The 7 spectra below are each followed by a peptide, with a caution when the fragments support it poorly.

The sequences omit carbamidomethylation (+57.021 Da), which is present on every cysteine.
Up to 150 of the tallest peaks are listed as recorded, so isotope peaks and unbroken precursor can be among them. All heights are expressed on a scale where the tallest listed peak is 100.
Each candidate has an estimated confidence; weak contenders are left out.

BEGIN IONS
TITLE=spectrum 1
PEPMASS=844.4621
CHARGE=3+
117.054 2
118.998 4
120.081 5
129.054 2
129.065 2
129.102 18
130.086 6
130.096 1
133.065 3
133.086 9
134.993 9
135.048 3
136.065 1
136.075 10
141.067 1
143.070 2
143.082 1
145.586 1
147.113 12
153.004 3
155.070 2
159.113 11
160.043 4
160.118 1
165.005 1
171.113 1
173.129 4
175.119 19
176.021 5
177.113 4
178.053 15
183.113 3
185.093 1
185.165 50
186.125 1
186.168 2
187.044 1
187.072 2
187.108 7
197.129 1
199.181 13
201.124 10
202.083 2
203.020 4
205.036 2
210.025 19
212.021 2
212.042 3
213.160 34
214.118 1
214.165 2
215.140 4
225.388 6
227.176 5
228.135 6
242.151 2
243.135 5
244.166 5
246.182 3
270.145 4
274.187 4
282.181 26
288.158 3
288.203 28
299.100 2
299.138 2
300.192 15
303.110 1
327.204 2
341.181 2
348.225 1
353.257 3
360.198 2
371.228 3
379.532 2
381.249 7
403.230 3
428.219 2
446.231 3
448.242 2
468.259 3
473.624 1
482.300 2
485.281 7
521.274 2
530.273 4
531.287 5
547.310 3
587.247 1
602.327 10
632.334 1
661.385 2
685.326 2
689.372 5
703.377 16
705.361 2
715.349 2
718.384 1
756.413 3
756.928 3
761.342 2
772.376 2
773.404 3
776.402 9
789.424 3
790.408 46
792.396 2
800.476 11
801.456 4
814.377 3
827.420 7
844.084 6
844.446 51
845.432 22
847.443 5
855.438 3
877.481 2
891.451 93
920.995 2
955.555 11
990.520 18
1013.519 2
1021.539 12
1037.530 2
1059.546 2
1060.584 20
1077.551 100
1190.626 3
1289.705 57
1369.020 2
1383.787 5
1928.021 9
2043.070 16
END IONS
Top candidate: unknown

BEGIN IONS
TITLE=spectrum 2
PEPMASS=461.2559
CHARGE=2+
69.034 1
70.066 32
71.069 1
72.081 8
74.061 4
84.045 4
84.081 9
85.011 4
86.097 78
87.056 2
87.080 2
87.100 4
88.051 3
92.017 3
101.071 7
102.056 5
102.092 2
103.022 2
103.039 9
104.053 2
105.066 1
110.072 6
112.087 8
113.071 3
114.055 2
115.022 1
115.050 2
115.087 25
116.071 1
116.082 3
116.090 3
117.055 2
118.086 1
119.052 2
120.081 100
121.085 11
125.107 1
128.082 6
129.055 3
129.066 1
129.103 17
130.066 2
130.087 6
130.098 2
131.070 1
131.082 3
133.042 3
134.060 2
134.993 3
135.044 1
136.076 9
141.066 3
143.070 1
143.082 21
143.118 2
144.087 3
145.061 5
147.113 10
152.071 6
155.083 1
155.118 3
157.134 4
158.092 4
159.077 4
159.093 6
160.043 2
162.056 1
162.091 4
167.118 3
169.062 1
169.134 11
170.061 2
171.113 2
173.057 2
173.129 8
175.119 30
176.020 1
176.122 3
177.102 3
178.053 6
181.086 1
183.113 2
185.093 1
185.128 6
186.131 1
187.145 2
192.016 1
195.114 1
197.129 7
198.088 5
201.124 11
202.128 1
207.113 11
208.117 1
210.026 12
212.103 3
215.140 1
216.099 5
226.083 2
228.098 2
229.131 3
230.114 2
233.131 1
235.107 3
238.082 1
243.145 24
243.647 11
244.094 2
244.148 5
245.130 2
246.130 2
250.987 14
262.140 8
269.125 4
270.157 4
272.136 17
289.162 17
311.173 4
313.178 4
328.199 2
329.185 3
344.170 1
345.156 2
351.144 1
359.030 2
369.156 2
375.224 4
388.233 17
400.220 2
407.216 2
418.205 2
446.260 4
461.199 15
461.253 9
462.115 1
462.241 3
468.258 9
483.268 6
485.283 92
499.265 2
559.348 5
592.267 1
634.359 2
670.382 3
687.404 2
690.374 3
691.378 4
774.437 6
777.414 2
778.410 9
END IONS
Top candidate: FSQLALDK [98%]
Ions assigned: 84.045 (imm Q-NH3) | 84.081 (imm K-NH3) | 86.097 (imm L/I) | 87.100 (imm L/I isotope) | 101.071 (imm Q) | 120.081 (imm F) | 121.085 (imm F isotope) | 129.103 (y1-H2O) | 130.087 (y1-NH3) | 147.113 (y1) | 207.113 (a2) | 208.117 (a2 isotope) | 235.107 (b2) | 262.140 (y2) | 311.173 (int(SQL-H2O)) | 329.185 (int(SQL)) | 345.156 (b3-H2O) | 375.224 (y3) | 400.220 (int(SQLA)) | 446.260 (y4) | 461.253 (precursor(2+)) | 559.348 (y5) | 670.382 (y6-NH3) | 687.404 (y6) | 774.437 (y7)

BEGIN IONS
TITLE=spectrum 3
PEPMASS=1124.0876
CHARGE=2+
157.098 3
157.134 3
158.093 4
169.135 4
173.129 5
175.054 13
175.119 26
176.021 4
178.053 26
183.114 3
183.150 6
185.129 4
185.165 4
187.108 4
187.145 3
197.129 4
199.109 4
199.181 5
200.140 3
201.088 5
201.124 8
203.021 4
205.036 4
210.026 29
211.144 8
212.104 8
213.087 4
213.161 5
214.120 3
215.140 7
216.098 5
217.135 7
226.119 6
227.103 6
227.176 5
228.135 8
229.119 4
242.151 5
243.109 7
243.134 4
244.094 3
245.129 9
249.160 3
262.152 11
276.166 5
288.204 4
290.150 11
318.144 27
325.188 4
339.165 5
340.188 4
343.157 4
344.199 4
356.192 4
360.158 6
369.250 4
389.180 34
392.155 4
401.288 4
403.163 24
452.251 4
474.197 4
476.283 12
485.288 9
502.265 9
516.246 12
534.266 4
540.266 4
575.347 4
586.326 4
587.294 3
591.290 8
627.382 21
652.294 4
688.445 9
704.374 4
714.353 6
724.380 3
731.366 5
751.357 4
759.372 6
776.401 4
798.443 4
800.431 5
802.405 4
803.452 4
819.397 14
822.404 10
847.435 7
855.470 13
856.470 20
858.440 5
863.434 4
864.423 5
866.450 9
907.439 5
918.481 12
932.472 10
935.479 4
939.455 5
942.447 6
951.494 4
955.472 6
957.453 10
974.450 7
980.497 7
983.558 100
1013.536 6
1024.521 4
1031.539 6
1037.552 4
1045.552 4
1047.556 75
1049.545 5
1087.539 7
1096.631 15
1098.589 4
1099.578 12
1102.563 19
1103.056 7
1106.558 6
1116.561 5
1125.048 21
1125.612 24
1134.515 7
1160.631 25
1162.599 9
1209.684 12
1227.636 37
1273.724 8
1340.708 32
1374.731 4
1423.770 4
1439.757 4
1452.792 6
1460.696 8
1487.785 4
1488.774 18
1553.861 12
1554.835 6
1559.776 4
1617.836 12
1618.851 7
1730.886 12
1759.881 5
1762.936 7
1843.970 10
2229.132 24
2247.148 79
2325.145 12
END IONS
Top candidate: no reliable match

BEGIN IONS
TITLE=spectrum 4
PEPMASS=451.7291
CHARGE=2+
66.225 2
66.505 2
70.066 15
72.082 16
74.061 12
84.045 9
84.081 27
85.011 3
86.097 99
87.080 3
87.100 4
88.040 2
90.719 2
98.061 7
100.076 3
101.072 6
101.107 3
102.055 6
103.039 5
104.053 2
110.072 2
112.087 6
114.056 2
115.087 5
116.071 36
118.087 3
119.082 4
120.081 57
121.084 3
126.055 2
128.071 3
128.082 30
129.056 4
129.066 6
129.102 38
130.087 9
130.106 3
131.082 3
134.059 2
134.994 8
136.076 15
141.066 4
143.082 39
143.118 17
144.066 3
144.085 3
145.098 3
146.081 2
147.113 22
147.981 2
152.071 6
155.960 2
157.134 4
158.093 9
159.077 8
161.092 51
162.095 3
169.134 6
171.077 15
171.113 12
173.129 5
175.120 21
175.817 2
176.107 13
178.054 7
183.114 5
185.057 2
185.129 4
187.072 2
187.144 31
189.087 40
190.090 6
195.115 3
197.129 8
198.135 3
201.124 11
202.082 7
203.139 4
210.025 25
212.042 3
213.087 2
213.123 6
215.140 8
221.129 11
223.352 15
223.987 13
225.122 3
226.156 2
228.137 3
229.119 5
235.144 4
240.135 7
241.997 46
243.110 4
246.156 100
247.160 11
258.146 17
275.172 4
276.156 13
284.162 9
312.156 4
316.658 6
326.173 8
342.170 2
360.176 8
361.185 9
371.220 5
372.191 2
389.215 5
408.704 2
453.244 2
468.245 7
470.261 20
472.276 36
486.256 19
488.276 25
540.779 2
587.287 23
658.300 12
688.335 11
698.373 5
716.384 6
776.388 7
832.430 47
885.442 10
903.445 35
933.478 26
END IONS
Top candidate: no peptide assigned

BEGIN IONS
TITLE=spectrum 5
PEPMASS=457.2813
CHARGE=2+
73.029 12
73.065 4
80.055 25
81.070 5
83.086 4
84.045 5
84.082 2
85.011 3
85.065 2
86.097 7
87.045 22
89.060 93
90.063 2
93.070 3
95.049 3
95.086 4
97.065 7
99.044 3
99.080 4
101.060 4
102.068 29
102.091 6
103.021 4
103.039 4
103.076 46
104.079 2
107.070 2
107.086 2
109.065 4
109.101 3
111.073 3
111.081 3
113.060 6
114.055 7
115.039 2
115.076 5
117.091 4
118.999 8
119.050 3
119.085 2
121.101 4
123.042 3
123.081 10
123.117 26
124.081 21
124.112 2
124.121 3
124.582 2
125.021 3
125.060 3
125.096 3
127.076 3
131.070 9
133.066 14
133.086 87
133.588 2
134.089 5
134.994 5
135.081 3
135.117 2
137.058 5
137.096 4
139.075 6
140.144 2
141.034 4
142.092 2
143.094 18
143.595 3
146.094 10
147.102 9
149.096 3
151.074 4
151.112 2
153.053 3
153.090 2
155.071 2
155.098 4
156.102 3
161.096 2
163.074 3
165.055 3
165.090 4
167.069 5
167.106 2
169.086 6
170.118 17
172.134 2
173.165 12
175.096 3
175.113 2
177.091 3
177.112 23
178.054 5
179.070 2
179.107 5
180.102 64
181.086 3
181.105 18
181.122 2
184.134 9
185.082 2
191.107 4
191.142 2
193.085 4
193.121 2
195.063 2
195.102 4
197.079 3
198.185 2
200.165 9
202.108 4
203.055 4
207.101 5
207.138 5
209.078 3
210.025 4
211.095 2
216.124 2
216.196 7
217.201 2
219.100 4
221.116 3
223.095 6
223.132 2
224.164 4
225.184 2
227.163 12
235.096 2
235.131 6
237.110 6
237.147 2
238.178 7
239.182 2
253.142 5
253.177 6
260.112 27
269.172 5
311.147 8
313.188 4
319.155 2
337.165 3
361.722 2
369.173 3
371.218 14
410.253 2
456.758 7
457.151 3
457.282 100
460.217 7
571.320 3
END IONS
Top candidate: unidentified

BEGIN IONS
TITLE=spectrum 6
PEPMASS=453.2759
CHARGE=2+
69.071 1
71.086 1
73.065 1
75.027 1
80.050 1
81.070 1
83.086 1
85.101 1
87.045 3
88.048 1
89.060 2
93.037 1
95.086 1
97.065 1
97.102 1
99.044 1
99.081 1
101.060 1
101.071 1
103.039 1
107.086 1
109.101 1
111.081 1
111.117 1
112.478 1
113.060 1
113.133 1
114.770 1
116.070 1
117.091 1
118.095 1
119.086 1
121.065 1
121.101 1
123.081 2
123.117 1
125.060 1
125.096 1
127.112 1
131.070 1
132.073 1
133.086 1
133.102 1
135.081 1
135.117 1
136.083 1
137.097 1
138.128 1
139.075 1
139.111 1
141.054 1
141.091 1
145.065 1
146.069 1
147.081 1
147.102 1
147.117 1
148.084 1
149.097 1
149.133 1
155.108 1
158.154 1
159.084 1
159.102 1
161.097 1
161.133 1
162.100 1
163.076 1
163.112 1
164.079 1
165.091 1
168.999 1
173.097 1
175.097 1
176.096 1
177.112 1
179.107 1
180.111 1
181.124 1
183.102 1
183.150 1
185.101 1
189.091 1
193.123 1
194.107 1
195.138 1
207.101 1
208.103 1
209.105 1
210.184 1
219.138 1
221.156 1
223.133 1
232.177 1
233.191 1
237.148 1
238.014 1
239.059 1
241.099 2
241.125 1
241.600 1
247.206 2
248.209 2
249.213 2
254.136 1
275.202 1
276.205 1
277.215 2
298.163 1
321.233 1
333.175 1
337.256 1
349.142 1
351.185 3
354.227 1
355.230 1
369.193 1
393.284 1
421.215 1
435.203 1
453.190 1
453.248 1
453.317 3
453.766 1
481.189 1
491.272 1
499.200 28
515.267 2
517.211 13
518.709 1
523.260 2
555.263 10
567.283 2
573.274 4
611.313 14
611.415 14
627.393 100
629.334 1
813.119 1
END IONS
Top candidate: no confident match

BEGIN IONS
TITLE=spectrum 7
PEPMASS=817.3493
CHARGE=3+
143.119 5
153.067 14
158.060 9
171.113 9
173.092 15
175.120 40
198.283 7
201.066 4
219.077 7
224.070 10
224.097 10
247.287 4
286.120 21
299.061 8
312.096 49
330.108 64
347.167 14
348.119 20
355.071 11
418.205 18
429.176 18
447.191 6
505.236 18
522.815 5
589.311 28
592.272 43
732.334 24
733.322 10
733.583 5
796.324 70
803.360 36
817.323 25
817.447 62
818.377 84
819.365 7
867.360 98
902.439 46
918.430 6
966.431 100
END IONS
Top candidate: no peptide assigned

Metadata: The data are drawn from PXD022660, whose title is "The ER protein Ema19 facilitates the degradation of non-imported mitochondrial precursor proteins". Organisms in this study: Chlamydomonas reinhardtii and Saccharomyces cerevisiae. The digestion used trypsin. The peptides were measured on Q Exactive HF. These are deconvoluted peaks, so an ion of higher charge, the precursor included, can appear at its 1+ m/z.